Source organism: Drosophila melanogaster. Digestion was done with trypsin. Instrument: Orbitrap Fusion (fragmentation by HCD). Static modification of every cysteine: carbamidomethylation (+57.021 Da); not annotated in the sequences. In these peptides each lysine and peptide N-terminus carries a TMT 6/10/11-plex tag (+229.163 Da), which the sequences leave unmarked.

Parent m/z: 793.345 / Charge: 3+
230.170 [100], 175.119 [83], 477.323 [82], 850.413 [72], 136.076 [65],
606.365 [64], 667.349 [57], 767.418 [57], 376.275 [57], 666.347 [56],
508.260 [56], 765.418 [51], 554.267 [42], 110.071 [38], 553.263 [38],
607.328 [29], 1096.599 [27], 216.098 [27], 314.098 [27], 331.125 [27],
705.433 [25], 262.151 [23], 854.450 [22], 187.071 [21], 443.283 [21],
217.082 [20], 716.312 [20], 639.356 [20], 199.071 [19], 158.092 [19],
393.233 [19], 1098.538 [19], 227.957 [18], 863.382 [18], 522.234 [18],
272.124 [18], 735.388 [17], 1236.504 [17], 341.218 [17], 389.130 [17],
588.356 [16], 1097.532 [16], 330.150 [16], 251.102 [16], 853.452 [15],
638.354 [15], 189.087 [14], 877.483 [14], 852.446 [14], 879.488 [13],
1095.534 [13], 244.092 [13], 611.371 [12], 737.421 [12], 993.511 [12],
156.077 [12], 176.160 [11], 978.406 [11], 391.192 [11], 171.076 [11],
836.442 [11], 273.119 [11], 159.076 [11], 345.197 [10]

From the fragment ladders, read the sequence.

The precursor is at m/z 793.345, its charge is 3+, and its neutral mass is 2377.013 Da.

Reading from the C-terminal end, the y series starts at water plus a proton (19.018):
y1 175.119: +156.101 = R
y2 262.151: +87.032 = S
y3 391.192: +129.041 = E
y4 522.234: +131.042 = M
y6 716.312: +194.078 = possibly G + H (order not shown)
y7 863.382: +147.070 = F
y8 978.406: +115.024 = D
y? 1236.504: +258.098 = a gap consistent with E + E
Step from the last y ion to MH+: 1141.52 = an unresolved gap

b ladder, starting at 1.007 for a proton, read from the N-terminus:
b1 393.233: +392.226 = Y with the terminal +229.16
b2 508.260: +115.027 = D
b3 607.328: +99.068 = V
b4 735.388: +128.060 = Q
b5 850.413: +115.025 = D

Joining the ladders at b 850.413 and y 1236.504: 292.11 = possibly E + Y (order not shown)

Sequence with mass gaps: YDVQD<292.11><258.098>DF<194.078>MESR.

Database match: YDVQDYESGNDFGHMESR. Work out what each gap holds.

The gap of 292.11 is YE, calculated 292.106.
The gap of 258.098 is SGN, calculated 258.096.
The gap of 194.078 is GH, calculated 194.080.
The whole peptide comes to 2377.012 Da, against 2377.013 measured.

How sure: confident, 99%
Peak identities: 175.119: y1, 262.151: y2, 391.192: y3, 522.234: y4, 330.150: y5 2+, 716.312: y6, 863.382: y7, 978.406: y8, 1236.504: y11, 393.233: b1, 508.260: b2, 607.328: b3, 735.388: b4, 850.413: b5, 158.092: y1-NH3, 110.071: immonium H, 136.076: immonium Y, 230.170: whole tag